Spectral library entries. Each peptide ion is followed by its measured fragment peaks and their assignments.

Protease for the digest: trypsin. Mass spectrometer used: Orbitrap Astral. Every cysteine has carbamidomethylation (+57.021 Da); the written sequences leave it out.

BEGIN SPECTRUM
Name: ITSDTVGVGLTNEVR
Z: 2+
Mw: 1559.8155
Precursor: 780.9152
- 142.122 = 875
- 173.128 = 280 (int. TV-CO)
- 175.119 = 902 (y1)
- 187.144 = 2112 (a2)
- 197.128 = 715 (b2-H2O)
- 201.123 = 417 (int. TV)
- 215.139 = 2103 (b2)
- 217.082 = 261 (int. DT)
- 258.145 = 293 (int. TVG)
- 270.145 = 240
- 274.187 = 990 (y2)
- 284.160 = 803 (b3-H2O)
- 286.103 = 1187 (int. TSD-H2O)
- 304.114 = 1461 (int. TSD)
- 357.178 = 263
- 373.171 = 330 (int. DTVG)
- 385.172 = 420
- 387.151 = 1367
- 399.186 = 408 (b4-H2O)
- 403.182 = 348 (int. SDTV)
- 403.229 = 253 (y3)
- 405.161 = 731 (int. TSDT)
- 417.197 = 607 (b4)
- 442.192 = 263
- 458.224 = 356 (int. LTNE)
- 460.204 = 300
- 468.208 = 490
- 471.243 = 233
- 473.227 = 323
- 476.234 = 264
- 482.223 = 314
- 486.219 = 1799
- 490.250 = 269 (a5)
- 500.234 = 792 (b5-H2O)
- 504.229 = 944
- 516.266 = 271
- 517.273 = 531 (y4)
- 518.245 = 594 (b5)
- 543.241 = 413
- 545.271 = 250
- 554.281 = 290
- 555.283 = 321
- 561.251 = 287
- 581.291 = 468
- 599.302 = 402 (b6-H2O)
- 618.319 = 1401 (y5)
- 642.309 = 479
- 656.325 = 512 (b7-H2O)
- 674.333 = 335 (b7)
- 731.404 = 1119 (y6)
- 771.399 = 276 (y7-NH3)
- 788.425 = 8184 (y7)
- 887.492 = 1483 (y8)
- 927.493 = 527 (y9-NH3)
- 944.514 = 10000 (y9)
- 1043.583 = 2961 (y10)
- 1144.629 = 1052 (y11)
- 1259.655 = 496 (y12)
- 1346.691 = 1921 (y13)
- 1447.741 = 481 (y14)
END SPECTRUM
P(correct): 99%

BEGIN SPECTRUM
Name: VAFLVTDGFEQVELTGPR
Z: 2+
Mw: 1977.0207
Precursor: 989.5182
- 120.081 = 7700 (imm. F)
- 171.112 = 1906 (b2)
- 219.112 = 1476 (int. AF)
- 233.165 = 1313 (int. FL-CO)
- 261.159 = 1626 (int. FL)
- 273.160 = 2961
- 318.181 = 10000 (b3)
- 329.192 = 2291 (y3)
- 332.197 = 2317 (int. AFL)
- 403.270 = 2350 (a4)
- 430.240 = 1362 (y4)
- 431.264 = 4905 (b4)
- 672.366 = 1752 (y6)
- 899.495 = 1823 (y8)
- 1029.542 = 1221
- 1232.626 = 4214 (y11)
- 1347.655 = 2964 (y12)
- 1448.699 = 6792 (y13)
- 1547.776 = 3474 (y14)
END SPECTRUM
P(correct): 99%